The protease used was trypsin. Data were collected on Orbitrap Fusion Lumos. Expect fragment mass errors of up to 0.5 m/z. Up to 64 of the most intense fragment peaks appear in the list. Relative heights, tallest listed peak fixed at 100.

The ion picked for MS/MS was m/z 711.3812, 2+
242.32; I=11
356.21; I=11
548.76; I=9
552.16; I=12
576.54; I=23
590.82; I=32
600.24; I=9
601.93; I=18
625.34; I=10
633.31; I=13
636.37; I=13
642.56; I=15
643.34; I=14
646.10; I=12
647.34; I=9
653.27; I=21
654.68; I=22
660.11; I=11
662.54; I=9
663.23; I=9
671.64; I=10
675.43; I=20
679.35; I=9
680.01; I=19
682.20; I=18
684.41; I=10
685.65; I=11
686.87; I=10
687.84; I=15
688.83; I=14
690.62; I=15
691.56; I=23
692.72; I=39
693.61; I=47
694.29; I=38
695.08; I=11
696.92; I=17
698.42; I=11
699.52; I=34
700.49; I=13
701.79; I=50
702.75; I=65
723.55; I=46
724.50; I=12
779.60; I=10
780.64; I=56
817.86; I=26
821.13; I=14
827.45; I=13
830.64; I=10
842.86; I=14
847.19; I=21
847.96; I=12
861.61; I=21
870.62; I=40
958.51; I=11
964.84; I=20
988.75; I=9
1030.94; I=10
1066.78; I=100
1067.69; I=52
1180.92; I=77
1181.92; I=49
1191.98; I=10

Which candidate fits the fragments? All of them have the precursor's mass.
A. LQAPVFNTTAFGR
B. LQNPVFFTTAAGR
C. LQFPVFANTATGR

Option B.

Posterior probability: 0.99
Peak labels: 242.32 b2 | 356.21 b3 | 576.54 y6 | 590.82 y11²⁺ | 699.52 b6 | 700.49 b6 iso1 | 702.75 precursor-H2O²⁺ | 723.55 y7 | 724.50 y7 iso1 | 870.62 y8 | 1066.78 y10 | 1067.69 y10 iso1 | 1180.92 y11 | 1181.92 y11 iso1